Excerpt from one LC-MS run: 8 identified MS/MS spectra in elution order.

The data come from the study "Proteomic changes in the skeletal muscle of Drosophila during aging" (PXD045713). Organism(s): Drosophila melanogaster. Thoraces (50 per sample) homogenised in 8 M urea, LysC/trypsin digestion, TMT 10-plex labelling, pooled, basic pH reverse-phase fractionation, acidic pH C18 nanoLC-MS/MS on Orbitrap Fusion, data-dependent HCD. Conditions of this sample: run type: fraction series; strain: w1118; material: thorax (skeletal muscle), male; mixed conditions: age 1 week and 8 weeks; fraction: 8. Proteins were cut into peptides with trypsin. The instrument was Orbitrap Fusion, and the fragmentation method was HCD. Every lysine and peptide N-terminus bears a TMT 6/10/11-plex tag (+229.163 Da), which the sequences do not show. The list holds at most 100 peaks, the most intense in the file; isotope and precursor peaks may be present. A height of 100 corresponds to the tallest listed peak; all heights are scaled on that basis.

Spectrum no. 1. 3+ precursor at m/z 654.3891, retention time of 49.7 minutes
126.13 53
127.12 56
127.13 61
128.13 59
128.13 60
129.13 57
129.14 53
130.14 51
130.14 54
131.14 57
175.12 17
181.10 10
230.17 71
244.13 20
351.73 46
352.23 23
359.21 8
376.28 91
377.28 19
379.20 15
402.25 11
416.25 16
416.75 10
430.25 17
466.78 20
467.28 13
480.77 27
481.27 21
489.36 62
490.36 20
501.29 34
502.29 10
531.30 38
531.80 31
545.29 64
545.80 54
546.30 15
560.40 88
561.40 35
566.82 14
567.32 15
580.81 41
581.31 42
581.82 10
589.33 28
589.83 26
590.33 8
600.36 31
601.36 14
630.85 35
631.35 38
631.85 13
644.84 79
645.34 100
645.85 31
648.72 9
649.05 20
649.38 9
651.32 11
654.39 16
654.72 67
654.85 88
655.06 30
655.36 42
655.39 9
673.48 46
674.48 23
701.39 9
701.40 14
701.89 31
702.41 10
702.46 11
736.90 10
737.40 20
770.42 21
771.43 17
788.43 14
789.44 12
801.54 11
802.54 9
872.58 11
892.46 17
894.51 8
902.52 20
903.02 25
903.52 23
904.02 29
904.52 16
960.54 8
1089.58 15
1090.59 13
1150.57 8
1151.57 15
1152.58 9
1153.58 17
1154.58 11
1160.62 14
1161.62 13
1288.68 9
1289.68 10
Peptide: KDEEEAQLAIK
How sure: 0.99
Modifications: only the fixed ones | Elemental formula: C78[13C]12H152N17[15N]3O27
Fragment annotation: reporter ion (126.13) | reporter ion (127.12) | reporter ion (127.13) | reporter ion (128.13) | reporter ion (128.13) | reporter ion (129.13) | reporter ion (129.14) | reporter ion (130.14) | reporter ion (130.14) | reporter ion (131.14) | cleaved tag (230.17) | b2^2 (351.73) | b2^2 iso1 (352.23) | y1 (376.28) | y1 iso1 (377.28) | b3^2 (416.25) | b3^2 iso1 (416.75) | b4^2 (480.77) | b4^2 iso1 (481.27) | y2 (489.36) | y2 iso1 (490.36) | b5^2 (545.29) | b5^2 iso1 (545.80) | b5^2 iso2 (546.30) | y3 (560.40) | y3 iso1 (561.40) | b6^2 (580.81) | b6^2 iso1 (581.31) | b6^2 iso2 (581.82) | b7^2 (644.84) | b7^2 iso1 (645.34) | b7^2 iso2 (645.85) | p-17^3 (648.72) | p-17^3 iso1 (649.05) | p-17^3 iso2 (649.38) | p^3 (654.39) | y4 (673.48) | y4 iso1 (674.48) | b8^2 (701.39) | b2 (702.46) | b9^2 (736.90) | y5 (801.54) | y5 iso1 (802.54) | y6 (872.58) | b4 (960.54) | b5 (1089.58) | b5 iso1 (1090.59) | b6 (1160.62) | b6 iso1 (1161.62) | b7 (1288.68) | b7 iso1 (1289.68)

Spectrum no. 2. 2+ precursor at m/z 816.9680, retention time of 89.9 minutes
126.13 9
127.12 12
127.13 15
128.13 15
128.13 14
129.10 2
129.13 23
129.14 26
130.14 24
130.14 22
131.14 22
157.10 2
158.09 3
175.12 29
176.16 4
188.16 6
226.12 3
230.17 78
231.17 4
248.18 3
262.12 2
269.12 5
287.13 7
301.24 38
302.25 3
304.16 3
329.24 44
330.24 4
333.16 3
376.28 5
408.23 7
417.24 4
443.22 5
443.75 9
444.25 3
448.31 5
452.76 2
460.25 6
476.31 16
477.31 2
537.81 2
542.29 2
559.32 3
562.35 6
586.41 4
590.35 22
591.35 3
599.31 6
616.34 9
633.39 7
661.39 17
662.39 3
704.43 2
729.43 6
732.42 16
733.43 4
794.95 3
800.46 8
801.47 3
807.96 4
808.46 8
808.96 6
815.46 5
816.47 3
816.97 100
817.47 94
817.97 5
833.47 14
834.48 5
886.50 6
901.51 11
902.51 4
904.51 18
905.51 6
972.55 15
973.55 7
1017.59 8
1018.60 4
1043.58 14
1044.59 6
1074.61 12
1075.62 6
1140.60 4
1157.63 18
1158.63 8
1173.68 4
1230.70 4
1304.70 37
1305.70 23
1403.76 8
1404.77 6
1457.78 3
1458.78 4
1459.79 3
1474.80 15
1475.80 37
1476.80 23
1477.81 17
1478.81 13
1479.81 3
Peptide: VFNAATALGVGVER
How sure: 0.99
Modifications: only the fixed ones | Elemental formula: C70[13C]4H122N19[15N]O21
Fragment annotation: reporter ion (126.13) | reporter ion (127.12) | reporter ion (127.13) | reporter ion (128.13) | reporter ion (128.13) | int. GV-28 (129.10) | reporter ion (129.13) | reporter ion (129.14) | reporter ion (130.14) | reporter ion (130.14) | reporter ion (131.14) | int. GV (157.10) | y1-17 (158.09) | y1 (175.12) | cleaved tag (230.17) | cleaved tag iso1 (231.17) | int. FN (262.12) | y2-17 (287.13) | a1 (301.24) | a1 iso1 (302.25) | y2 (304.16) | b1 (329.24) | b1 iso1 (330.24) | int. FNA (333.16) | y4-17 (443.22) | a2 (448.31) | y4 (460.25) | b2 (476.31) | b2 iso1 (477.31) | y5-17 (542.29) | y5 (559.32) | a3 (562.35) | b3 (590.35) | b3 iso1 (591.35) | y6-17 (599.31) | y6 (616.34) | a4 (633.39) | b4 (661.39) | b4 iso1 (662.39) | a5 (704.43) | y7 (729.43) | b5 (732.42) | b5 iso1 (733.43) | y8 (800.46) | y8 iso1 (801.47) | p-18^2 (807.96) | p-17^2 (808.46) | p-17^2 iso1 (808.96) | p^2 (816.97) | p^2 iso1 (817.47) | p^2 iso2 (817.97) | b6 (833.47) | b6 iso1 (834.48) | b7-18 (886.50) | y9 (901.51) | y9 iso1 (902.51) | b7 (904.51) | b7 iso1 (905.51) | y10 (972.55) | y10 iso1 (973.55) | b8 (1017.59) | b8 iso1 (1018.60) | y11 (1043.58) | y11 iso1 (1044.59) | b9 (1074.61) | b9 iso1 (1075.62) | y12-17 (1140.60) | y12 (1157.63) | y12 iso1 (1158.63) | b10 (1173.68) | b11 (1230.70) | y13 (1304.70) | y13 iso1 (1305.70)

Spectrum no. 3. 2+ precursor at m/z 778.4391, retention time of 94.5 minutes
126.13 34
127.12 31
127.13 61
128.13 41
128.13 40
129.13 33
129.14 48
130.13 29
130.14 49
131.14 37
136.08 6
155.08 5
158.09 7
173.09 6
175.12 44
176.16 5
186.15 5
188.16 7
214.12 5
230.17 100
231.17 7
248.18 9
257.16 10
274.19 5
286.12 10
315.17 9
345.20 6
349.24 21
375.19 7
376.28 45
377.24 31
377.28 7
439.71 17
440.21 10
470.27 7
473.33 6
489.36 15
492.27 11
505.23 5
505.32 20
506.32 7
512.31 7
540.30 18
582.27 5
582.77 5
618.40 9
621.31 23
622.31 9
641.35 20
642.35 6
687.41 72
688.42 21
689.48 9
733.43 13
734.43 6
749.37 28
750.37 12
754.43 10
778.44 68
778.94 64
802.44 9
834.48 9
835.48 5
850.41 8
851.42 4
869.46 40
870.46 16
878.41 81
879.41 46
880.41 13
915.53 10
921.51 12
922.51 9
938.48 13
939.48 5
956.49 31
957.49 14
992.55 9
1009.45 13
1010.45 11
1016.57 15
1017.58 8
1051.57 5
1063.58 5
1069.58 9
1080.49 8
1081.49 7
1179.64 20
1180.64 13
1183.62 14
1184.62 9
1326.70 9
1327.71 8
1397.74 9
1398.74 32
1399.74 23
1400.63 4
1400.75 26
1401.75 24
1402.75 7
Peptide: FYTLDSINVVR
How sure: 0.99
Modifications: only the fixed ones | Elemental formula: C69[13C]4H115N16[15N]O20
Fragment annotation: reporter ion (126.13) | reporter ion (127.12) | reporter ion (127.13) | reporter ion (128.13) | reporter ion (128.13) | reporter ion (129.13) | reporter ion (129.14) | reporter ion (130.13) | reporter ion (130.14) | reporter ion (131.14) | Imm-Y (136.08) | y1-17 (158.09) | y1 (175.12) | cleaved tag (230.17) | cleaved tag iso1 (231.17) | y2-17 (257.16) | y2 (274.19) | int. SIN (315.17) | a1 (349.24) | b1 (377.24) | y4-17 (470.27) | a2 (512.31) | b2 (540.30) | b3 (641.35) | b3 iso1 (642.35) | y6 (687.41) | y6 iso1 (688.42) | b4 (754.43) | p^2 (778.44) | p^2 iso1 (778.94) | y7 (802.44) | b5 (869.46) | b5 iso1 (870.46) | y8 (915.53) | b6-18 (938.48) | b6-18 iso1 (939.48) | b6 (956.49) | b6 iso1 (957.49) | y9 (1016.57) | y9 iso1 (1017.58) | b7-18 (1051.57) | b7 (1069.58) | y10 (1179.64) | y10 iso1 (1180.64) | b8 (1183.62) | b8 iso1 (1184.62)

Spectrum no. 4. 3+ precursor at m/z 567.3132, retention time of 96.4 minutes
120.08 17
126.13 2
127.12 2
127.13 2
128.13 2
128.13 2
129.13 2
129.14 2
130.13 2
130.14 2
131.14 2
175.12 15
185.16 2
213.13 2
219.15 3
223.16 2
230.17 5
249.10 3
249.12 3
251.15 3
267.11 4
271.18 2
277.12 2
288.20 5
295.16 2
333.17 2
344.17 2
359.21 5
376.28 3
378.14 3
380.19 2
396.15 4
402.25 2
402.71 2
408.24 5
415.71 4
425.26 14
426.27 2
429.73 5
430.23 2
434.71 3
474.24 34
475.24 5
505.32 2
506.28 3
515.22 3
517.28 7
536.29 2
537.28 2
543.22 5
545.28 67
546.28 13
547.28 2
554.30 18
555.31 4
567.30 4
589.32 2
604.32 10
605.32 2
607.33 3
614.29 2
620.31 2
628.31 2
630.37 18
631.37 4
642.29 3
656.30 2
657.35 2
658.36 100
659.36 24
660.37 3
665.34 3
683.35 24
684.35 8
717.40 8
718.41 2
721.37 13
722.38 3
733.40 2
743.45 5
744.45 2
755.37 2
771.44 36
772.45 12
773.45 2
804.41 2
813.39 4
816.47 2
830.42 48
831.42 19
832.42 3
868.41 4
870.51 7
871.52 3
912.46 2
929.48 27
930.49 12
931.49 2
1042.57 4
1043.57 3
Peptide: EDALIVFEEHIR
How sure: 0.99
Modifications: only the fixed ones | Elemental formula: C74[13C]4H123N18[15N]O23
Fragment annotation: Imm-F (120.08) | reporter ion (126.13) | reporter ion (127.12) | reporter ion (127.13) | reporter ion (128.13) | reporter ion (128.13) | reporter ion (129.13) | reporter ion (129.14) | reporter ion (130.13) | reporter ion (130.14) | reporter ion (131.14) | y1 (175.12) | y3^2 (213.13) | int. HI-28 (223.16) | cleaved tag (230.17) | int. EH-18 (249.10) | int. FE-28 (249.12) | int. HI (251.15) | int. EH (267.11) | y2-17 (271.18) | int. FE (277.12) | y2 (288.20) | y5-18^2 (333.17) | b1 (359.21) | int. EEH-18 (378.14) | int. EHI (380.19) | int. EEH (396.15) | y3-17 (408.24) | y6^2 (415.71) | y3 (425.26) | y3 iso1 (426.27) | b2 (474.24) | b2 iso1 (475.24) | a3 (517.28) | y4-18 (536.29) | y4-17 (537.28) | int. FEEH (543.22) | b3 (545.28) | b3 iso1 (546.28) | b3 iso2 (547.28) | y4 (554.30) | y4 iso1 (555.31) | a4 (630.37) | a4 iso1 (631.37) | b4 (658.36) | b4 iso1 (659.36) | b4 iso2 (660.37) | y5-18 (665.34) | y5 (683.35) | y5 iso1 (684.35) | a5 (743.45) | a5 iso1 (744.45) | b5 (771.44) | b5 iso1 (772.45) | b5 iso2 (773.45) | y6-17 (813.39) | y6 (830.42) | y6 iso1 (831.42) | y6 iso2 (832.42) | b6 (870.51) | b6 iso1 (871.52) | y7-17 (912.46) | y7 (929.48) | y7 iso1 (930.49) | y7 iso2 (931.49) | y8 (1042.57) | y8 iso1 (1043.57)

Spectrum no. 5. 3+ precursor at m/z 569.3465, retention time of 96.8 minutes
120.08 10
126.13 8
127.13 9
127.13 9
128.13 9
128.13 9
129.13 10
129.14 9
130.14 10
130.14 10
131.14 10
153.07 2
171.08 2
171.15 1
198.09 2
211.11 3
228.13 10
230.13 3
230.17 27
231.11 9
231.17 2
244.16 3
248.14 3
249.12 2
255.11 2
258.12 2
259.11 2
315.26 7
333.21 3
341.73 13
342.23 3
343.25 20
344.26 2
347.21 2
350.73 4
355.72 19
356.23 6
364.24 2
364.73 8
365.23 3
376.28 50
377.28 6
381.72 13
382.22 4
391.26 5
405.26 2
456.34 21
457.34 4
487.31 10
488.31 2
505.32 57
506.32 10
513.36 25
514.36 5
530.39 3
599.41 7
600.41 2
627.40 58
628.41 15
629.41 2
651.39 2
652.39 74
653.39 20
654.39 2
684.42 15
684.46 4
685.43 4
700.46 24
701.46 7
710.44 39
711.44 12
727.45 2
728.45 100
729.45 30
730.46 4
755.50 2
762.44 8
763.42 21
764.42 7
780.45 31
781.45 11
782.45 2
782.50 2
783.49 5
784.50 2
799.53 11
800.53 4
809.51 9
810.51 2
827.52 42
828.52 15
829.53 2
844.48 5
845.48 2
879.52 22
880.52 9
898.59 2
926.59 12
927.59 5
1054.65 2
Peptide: ILGNTVVQFEK
How sure: 0.99
Modifications: only the fixed ones | Elemental formula: C73[13C]8H134N16[15N]2O21
Fragment annotation: Imm-F (120.08) | reporter ion (126.13) | reporter ion (127.13) | reporter ion (127.13) | reporter ion (128.13) | reporter ion (128.13) | reporter ion (129.13) | reporter ion (129.14) | reporter ion (130.14) | reporter ion (130.14) | reporter ion (131.14) | int. VQ (228.13) | cleaved tag (230.17) | cleaved tag iso1 (231.17) | y2-18^2 (244.16) | a1 (315.26) | b1 (343.25) | b1 iso1 (344.26) | y1 (376.28) | y1 iso1 (377.28) | y4-18^2 (381.72) | y4-18^2 iso1 (382.22) | b2 (456.34) | b2 iso1 (457.34) | y2-18 (487.31) | y2-18 iso1 (488.31) | y2 (505.32) | y2 iso1 (506.32) | b3 (513.36) | b3 iso1 (514.36) | a4 (599.41) | a4 iso1 (600.41) | b4 (627.40) | b4 iso1 (628.41) | b4 iso2 (629.41) | y3 (652.39) | y3 iso1 (653.39) | y3 iso2 (654.39) | a5 (700.46) | a5 iso1 (701.46) | b5-18 (710.44) | b5-18 iso1 (711.44) | b5 (728.45) | b5 iso1 (729.45) | b5 iso2 (730.46) | y4-18 (762.44) | y4-17 (763.42) | y4-17 iso1 (764.42) | y4 (780.45) | y4 iso1 (781.45) | y4 iso2 (782.45) | a6 (799.53) | a6 iso1 (800.53) | b6-18 (809.51) | b6-18 iso1 (810.51) | b6 (827.52) | b6 iso1 (828.52) | b6 iso2 (829.53) | y5 (879.52) | y5 iso1 (880.52) | a7 (898.59) | b7 (926.59) | b7 iso1 (927.59) | b8 (1054.65)

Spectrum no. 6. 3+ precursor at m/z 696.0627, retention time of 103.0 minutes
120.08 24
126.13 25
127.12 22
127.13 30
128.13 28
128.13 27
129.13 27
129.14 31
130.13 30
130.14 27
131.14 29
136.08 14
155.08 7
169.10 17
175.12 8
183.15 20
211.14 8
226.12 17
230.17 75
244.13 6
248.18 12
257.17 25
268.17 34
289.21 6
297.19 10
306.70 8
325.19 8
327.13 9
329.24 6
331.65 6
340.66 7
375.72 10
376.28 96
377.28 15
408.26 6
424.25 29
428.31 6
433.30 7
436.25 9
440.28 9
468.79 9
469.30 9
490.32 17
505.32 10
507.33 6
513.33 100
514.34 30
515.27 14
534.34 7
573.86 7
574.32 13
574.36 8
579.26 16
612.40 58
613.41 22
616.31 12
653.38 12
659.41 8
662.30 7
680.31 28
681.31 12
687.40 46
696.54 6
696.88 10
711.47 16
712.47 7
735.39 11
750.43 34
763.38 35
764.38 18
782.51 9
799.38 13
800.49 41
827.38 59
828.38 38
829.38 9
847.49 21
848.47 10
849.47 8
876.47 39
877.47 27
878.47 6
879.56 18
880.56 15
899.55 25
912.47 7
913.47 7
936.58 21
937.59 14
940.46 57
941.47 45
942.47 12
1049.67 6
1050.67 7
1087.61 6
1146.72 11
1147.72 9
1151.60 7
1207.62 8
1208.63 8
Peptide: SM(+15.99)DTFLPLGPAVVHK
How sure: 0.99
Modifications: oxidation on M2 | Elemental formula: C90[13C]8H158N20[15N]2O25S
Fragment annotation: Imm-F (120.08) | reporter ion (126.13) | reporter ion (127.12) | reporter ion (127.13) | reporter ion (128.13) | reporter ion (128.13) | reporter ion (129.13) | reporter ion (129.14) | reporter ion (130.13) | reporter ion (130.14) | reporter ion (131.14) | int. GP (155.08) | int. PA (169.10) | int. LP-28 (183.15) | int. LP (211.14) | int. GPA (226.12) | cleaved tag (230.17) | y2^2 (257.17) | int. PLG (268.17) | a1 (289.21) | y3^2 (306.70) | int. GPAV (325.19) | y1 (376.28) | y1 iso1 (377.28) | int. PLGPA (436.25) | y6^2 (440.28) | y7^2 (468.79) | y7^2 iso1 (469.30) | y2 (513.33) | y2 iso1 (514.34) | b3-64 (515.27) | y9^2 (573.86) | y9^2 iso1 (574.36) | b3 (579.26) | y3 (612.40) | y3 iso1 (613.41) | b4-64 (616.31) | b4-18 (662.30) | b4 (680.31) | b4 iso1 (681.31) | y4 (711.47) | y4 iso1 (712.47) | b5-64 (763.38) | b5-64 iso1 (764.38) | y5 (782.51) | a5 (799.38) | b5 (827.38) | b5 iso1 (828.38) | b5 iso2 (829.38) | b6-64 (876.47) | b6-64 iso1 (877.47) | b6-64 iso2 (878.47) | y6 (879.56) | y6 iso1 (880.56) | a6 (912.47) | a6 iso1 (913.47) | y7 (936.58) | y7 iso1 (937.59) | b6 (940.46) | b6 iso1 (941.47) | b6 iso2 (942.47) | y8 (1049.67) | y8 iso1 (1050.67) | y9 (1146.72) | y9 iso1 (1147.72) | b9 (1207.62) | b9 iso1 (1208.63)

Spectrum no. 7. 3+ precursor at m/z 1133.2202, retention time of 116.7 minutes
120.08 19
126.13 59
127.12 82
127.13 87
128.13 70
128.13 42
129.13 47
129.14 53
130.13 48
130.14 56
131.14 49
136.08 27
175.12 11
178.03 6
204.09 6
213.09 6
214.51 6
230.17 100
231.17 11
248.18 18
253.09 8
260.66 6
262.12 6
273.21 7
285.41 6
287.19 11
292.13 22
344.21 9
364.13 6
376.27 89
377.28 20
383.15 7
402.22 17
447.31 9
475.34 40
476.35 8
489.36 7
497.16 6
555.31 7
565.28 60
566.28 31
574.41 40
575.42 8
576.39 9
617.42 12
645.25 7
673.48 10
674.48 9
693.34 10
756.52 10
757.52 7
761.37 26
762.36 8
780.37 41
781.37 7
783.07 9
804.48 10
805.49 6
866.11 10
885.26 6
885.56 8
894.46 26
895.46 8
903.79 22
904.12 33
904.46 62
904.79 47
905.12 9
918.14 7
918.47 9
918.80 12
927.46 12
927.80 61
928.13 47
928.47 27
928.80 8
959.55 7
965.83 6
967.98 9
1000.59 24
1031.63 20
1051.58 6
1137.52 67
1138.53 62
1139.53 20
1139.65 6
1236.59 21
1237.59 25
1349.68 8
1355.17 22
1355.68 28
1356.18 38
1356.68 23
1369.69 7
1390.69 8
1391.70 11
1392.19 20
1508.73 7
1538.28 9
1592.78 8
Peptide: GYDQSLEDVLNGAVFDEDHDEM(+15.99)VVVK
How sure: 0.90
Modifications: oxidation on M22 | Elemental formula: C142[13C]8H231N33[15N]2O52S
Fragment annotation: Imm-F (120.08) | reporter ion (126.13) | reporter ion (127.12) | reporter ion (127.13) | reporter ion (128.13) | reporter ion (128.13) | reporter ion (129.13) | reporter ion (129.14) | reporter ion (130.13) | reporter ion (130.14) | reporter ion (131.14) | Imm-Y (136.08) | cleaved tag (230.17) | cleaved tag iso1 (231.17) | b1 (287.19) | y1 (376.27) | y1 iso1 (377.28) | y2 (475.34) | y2 iso1 (476.35) | int. DEDH (497.16) | b3 (565.28) | b3 iso1 (566.28) | y3 (574.41) | y3 iso1 (575.42) | y4 (673.48) | b4 (693.34) | y5-64 (756.52) | y5-64 iso1 (757.52) | b5-18 (762.36) | b5 (780.37) | b5 iso1 (781.37) | y6-64 (885.56) | y7-64 (1000.59) | b8 (1137.52) | b8 iso1 (1138.53) | b8 iso2 (1139.53) | b9 (1236.59) | b9 iso1 (1237.59) | b10 (1349.68)

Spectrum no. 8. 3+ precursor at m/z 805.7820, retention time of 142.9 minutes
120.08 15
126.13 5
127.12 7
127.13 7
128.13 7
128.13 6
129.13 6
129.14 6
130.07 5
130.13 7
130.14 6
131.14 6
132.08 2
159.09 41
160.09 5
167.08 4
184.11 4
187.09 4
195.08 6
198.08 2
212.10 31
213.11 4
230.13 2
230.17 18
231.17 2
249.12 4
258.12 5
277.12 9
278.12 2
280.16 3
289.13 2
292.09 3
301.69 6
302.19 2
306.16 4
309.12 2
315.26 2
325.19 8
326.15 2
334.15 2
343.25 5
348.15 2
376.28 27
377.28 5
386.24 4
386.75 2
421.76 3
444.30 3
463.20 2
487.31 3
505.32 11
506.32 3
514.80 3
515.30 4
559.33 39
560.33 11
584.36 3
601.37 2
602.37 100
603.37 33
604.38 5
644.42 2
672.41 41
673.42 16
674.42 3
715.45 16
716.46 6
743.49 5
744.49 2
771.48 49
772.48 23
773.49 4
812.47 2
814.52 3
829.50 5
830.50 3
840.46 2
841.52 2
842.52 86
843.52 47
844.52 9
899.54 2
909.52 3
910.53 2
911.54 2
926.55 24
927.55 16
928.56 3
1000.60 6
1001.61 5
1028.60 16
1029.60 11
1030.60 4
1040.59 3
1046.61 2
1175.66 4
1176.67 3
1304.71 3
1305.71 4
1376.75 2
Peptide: LTDLVAWFEANPNLPEK
How sure: 0.99
Modifications: only the fixed ones | Elemental formula: C107[13C]8H177N23[15N]2O31
Fragment annotation: Imm-F (120.08) | reporter ion (126.13) | reporter ion (127.12) | reporter ion (127.13) | reporter ion (128.13) | reporter ion (128.13) | reporter ion (129.13) | reporter ion (129.14) | reporter ion (130.13) | reporter ion (130.14) | reporter ion (131.14) | Imm-W (159.09) | Imm-W iso1 (160.09) | int. NP-28 (184.11) | int. NP (212.10) | int. NP iso1 (213.11) | int. AW-28 (230.13) | cleaved tag (230.17) | cleaved tag iso1 (231.17) | int. FE-28 (249.12) | int. AW (258.12) | int. FE (277.12) | int. FE iso1 (278.12) | y3^2 (301.69) | y3^2 iso1 (302.19) | int. WF-28 (306.16) | a1 (315.26) | int. PNL (325.19) | int. NPN (326.15) | int. WF (334.15) | b1 (343.25) | int. FEA (348.15) | y1 (376.28) | y1 iso1 (377.28) | b2 (444.30) | int. WFE (463.20) | y2-18 (487.31) | y2 (505.32) | y2 iso1 (506.32) | b3 (559.33) | b3 iso1 (560.33) | y3-18 (584.36) | y3 (602.37) | y3 iso1 (603.37) | y3 iso2 (604.38) | a4 (644.42) | b4 (672.41) | b4 iso1 (673.42) | b4 iso2 (674.42) | y4 (715.45) | y4 iso1 (716.46) | a5 (743.49) | a5 iso1 (744.49) | b5 (771.48) | b5 iso1 (772.48) | b5 iso2 (773.49) | y5-17 (812.47) | a6 (814.52) | y5 (829.50) | y5 iso1 (830.50) | b6 (842.52) | b6 iso1 (843.52) | b6 iso2 (844.52) | y6-17 (909.52) | y6-17 iso1 (910.53) | y6 (926.55) | y6 iso1 (927.55) | y6 iso2 (928.56) | a7 (1000.60) | a7 iso1 (1001.61) | b7 (1028.60) | b7 iso1 (1029.60) | b7 iso2 (1030.60) | y7 (1040.59) | b8 (1175.66) | b8 iso1 (1176.67) | b9 (1304.71) | b9 iso1 (1305.71)